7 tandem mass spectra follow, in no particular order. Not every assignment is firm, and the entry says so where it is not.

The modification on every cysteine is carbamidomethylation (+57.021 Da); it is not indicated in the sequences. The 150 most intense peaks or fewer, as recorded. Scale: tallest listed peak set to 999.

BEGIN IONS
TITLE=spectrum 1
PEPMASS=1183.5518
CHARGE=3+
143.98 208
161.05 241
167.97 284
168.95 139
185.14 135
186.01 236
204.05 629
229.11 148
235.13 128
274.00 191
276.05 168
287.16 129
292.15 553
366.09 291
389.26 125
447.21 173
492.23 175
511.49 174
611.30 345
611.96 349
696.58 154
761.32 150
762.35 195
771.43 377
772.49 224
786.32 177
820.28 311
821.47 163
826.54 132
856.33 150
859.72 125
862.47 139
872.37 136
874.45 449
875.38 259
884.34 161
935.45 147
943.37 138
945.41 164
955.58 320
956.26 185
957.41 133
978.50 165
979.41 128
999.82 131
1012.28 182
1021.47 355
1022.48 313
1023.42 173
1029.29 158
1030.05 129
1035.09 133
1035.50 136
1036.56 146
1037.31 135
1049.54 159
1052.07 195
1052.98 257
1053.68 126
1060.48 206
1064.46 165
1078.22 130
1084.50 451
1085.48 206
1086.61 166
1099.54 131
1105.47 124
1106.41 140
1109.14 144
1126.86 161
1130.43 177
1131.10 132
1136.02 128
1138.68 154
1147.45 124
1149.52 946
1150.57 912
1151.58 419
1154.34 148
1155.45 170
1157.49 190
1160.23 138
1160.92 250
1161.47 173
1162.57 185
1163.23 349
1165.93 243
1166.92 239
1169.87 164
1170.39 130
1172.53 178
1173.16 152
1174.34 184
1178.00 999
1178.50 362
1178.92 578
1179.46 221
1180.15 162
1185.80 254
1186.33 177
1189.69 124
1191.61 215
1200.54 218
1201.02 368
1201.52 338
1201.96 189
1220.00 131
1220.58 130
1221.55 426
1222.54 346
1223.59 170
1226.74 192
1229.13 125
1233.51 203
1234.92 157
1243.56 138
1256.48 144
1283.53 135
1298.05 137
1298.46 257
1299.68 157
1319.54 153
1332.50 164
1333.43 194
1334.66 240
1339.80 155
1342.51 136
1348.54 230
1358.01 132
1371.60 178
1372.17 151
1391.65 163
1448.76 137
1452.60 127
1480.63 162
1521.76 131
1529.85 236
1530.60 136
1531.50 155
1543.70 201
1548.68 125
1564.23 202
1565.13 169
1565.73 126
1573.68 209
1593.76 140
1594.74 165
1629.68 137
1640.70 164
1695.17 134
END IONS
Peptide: no confident match

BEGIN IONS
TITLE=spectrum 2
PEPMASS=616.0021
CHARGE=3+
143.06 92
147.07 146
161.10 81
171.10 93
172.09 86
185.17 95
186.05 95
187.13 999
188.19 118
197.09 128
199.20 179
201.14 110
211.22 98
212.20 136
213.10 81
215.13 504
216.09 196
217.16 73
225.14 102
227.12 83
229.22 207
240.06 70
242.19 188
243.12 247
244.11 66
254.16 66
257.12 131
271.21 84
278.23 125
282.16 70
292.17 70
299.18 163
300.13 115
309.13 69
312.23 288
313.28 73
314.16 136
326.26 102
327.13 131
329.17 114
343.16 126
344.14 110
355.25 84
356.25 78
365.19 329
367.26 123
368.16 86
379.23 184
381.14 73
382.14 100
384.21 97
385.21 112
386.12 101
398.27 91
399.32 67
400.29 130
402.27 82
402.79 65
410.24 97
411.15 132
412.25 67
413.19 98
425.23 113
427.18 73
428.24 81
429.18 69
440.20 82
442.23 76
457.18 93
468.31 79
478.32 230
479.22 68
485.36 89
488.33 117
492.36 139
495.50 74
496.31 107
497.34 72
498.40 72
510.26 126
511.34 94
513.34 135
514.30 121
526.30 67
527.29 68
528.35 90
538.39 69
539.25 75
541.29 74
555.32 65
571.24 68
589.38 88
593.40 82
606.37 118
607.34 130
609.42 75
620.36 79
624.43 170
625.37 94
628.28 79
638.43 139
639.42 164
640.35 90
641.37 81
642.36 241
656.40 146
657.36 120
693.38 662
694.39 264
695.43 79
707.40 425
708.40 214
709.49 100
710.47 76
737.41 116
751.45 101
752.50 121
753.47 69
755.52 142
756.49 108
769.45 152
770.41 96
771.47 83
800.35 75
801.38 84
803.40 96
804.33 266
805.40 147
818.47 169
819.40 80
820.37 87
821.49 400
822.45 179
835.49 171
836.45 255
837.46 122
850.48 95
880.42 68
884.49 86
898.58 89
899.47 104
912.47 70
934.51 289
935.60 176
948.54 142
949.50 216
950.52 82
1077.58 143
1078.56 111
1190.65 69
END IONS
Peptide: TLQGLE[Methyl]IE[Methyl]LQSQLSMK
Confidence in the match: possible, 45%
Other contenders: TIQGLE[Methyl]IE[Methyl]LQSQLSMK, possible, 45%
These differ only by I and L, which have the same mass.
Labelled peaks (first sequence):
* 187.13 = a2
* 693.38 = y6
* 215.13 = b2
* 821.49 = y7
* 365.19 = y3
* 934.51 = y8
* 694.39 = y6 M+1
* 478.32 = y4
* 822.45 = y7 M+1
* 935.60 = y8 M+1
* 769.45 = b7
* 147.07 = y1
* 656.40 = b6
* 1077.58 = y9
* 513.34 = b5 or b9²⁺
* 400.29 = b4
* 343.16 = b3
* 278.23 = y2
* 752.50 = y13²⁺ or b7-NH3
* 606.37 = y5
* 1078.56 = y9 M+1
* 496.31 = b5-NH3
* 751.45 = b7-H2O
* 770.41 = b7 M+1
* 803.40 = y7-H2O
* 850.48 = b15²⁺
* 539.25 = y9²⁺
* 912.47 = b8
* 1190.65 = y10
* 479.22 = y4 M+1

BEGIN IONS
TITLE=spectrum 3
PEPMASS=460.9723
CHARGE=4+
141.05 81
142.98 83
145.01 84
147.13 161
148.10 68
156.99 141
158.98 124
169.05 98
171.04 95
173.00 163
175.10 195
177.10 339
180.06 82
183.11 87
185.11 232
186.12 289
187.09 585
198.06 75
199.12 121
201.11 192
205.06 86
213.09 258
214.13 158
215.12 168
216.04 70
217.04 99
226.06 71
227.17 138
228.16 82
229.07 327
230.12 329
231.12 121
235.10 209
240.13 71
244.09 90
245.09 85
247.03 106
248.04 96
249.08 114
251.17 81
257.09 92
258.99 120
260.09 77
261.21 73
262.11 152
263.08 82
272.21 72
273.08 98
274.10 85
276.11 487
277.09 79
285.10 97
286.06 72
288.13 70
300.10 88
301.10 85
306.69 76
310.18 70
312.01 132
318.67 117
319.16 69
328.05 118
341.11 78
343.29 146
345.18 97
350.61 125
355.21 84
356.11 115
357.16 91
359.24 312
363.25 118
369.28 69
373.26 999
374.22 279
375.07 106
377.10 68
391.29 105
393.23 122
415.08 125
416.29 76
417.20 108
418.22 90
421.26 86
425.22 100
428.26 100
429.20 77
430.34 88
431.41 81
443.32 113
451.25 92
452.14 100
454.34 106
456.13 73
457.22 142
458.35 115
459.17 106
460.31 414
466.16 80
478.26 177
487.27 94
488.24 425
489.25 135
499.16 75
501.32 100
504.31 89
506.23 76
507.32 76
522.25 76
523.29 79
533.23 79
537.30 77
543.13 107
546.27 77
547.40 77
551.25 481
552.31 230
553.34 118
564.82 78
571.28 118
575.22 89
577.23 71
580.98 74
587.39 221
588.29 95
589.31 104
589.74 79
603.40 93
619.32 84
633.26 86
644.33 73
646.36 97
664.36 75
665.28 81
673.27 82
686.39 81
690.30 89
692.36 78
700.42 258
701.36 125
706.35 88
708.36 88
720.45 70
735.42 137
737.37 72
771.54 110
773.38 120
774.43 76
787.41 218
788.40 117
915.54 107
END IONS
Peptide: not identified

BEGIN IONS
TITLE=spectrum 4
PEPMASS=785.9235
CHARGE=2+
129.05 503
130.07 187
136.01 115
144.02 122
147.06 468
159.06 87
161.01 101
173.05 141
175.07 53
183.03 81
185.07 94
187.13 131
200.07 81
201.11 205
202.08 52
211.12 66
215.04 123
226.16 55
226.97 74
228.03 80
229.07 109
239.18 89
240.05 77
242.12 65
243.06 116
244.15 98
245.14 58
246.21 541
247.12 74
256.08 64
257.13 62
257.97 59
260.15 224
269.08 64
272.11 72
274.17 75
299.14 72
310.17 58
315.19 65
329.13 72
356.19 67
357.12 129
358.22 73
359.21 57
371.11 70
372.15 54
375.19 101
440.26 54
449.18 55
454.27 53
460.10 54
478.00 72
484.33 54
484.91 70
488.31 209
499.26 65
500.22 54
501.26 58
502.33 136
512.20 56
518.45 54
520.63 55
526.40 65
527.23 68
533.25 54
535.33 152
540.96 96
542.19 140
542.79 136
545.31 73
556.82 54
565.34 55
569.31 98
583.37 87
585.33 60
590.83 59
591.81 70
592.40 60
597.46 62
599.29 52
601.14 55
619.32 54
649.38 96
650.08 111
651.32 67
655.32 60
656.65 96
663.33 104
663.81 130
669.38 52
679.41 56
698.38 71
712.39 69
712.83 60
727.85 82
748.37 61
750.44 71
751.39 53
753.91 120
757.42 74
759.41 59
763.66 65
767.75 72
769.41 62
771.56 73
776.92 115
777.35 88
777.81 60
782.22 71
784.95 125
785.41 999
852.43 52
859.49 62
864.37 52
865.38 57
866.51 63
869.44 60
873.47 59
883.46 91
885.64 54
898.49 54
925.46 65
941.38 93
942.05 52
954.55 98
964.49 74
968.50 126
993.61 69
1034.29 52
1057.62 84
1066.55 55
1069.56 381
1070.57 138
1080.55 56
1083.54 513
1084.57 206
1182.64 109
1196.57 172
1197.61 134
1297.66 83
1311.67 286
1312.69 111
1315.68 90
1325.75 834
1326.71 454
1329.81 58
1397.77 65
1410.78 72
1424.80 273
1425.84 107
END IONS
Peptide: unassigned

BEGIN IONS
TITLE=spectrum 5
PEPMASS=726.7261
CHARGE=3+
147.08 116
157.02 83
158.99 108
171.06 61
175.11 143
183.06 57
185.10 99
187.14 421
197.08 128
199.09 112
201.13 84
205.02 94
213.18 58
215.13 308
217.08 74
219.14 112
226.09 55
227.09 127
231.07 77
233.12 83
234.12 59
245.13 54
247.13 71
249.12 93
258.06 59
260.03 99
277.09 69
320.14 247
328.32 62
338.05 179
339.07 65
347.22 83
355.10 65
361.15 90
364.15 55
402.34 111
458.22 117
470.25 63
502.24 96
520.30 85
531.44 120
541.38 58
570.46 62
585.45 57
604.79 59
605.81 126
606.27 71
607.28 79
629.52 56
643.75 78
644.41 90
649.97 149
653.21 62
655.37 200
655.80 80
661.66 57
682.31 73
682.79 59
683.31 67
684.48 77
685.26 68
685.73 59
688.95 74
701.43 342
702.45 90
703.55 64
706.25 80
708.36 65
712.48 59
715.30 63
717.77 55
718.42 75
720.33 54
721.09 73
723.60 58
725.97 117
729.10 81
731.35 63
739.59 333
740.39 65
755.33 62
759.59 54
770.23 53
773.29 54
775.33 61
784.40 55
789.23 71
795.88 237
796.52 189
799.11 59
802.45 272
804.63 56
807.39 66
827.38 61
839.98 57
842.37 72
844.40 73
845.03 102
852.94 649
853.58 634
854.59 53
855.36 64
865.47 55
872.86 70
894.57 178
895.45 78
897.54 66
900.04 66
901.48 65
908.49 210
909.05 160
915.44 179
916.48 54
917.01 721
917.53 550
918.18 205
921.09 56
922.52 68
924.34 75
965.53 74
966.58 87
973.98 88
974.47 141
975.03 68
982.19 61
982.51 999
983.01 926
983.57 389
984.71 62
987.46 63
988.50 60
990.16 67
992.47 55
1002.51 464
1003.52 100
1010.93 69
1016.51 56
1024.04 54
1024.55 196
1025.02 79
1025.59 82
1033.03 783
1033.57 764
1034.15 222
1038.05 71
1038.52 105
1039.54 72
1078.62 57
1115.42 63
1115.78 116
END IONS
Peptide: unassigned

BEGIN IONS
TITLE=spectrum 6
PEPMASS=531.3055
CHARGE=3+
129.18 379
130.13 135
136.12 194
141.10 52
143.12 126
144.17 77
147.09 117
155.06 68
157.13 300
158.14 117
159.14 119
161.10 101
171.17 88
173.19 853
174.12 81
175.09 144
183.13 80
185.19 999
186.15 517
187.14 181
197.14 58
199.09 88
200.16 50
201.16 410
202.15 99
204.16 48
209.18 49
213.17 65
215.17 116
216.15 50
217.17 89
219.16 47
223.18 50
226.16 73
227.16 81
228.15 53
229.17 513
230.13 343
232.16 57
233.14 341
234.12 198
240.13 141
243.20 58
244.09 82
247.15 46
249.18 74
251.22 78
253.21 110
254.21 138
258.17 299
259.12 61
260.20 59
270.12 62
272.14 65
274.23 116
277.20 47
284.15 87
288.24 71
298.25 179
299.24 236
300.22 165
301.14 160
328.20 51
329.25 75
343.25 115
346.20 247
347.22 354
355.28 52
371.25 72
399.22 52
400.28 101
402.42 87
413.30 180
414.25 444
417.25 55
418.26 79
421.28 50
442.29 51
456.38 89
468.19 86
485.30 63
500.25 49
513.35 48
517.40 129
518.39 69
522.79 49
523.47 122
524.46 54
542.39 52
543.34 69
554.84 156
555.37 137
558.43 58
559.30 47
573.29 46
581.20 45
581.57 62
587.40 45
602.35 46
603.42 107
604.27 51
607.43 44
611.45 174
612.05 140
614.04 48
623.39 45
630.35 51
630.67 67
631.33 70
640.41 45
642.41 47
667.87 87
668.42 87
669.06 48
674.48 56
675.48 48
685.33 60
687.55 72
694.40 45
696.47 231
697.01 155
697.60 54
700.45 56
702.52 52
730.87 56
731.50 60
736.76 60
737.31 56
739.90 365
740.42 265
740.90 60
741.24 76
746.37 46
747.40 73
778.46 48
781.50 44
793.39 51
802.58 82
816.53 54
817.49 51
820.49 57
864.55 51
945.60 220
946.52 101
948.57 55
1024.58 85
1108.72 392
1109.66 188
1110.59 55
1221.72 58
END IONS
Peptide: none found

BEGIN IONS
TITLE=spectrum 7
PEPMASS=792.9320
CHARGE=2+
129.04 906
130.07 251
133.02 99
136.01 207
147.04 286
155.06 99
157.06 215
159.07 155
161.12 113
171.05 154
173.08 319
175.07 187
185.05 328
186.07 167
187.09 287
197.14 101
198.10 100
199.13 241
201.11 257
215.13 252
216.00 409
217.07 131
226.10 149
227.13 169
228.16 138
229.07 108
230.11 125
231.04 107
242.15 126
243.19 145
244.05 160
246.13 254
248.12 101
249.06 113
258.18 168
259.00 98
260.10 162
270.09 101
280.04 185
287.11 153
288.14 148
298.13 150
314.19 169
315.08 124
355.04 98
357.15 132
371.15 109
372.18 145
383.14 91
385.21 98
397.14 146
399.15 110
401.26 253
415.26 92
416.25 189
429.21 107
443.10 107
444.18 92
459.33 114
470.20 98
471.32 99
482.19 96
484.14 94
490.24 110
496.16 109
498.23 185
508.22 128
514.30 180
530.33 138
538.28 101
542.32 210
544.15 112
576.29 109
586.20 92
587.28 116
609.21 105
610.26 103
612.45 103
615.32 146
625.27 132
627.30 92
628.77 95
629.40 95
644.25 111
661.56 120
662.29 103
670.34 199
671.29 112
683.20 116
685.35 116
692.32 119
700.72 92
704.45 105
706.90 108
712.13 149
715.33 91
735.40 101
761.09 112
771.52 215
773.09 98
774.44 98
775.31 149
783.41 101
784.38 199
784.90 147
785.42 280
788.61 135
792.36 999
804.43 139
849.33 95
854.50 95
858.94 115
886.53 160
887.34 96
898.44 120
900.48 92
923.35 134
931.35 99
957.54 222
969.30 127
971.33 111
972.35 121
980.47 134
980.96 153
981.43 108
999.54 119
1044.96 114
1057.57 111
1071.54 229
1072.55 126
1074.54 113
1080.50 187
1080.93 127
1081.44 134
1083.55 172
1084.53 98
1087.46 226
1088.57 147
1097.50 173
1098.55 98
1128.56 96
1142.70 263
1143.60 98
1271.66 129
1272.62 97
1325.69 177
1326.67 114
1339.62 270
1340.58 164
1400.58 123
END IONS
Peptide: unassigned

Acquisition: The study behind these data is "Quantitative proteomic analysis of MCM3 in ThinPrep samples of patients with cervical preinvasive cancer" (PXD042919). The biological source of the sample is Homo sapiens. The enzyme used for digestion was trypsin. Fragment tolerance: 0.5 m/z.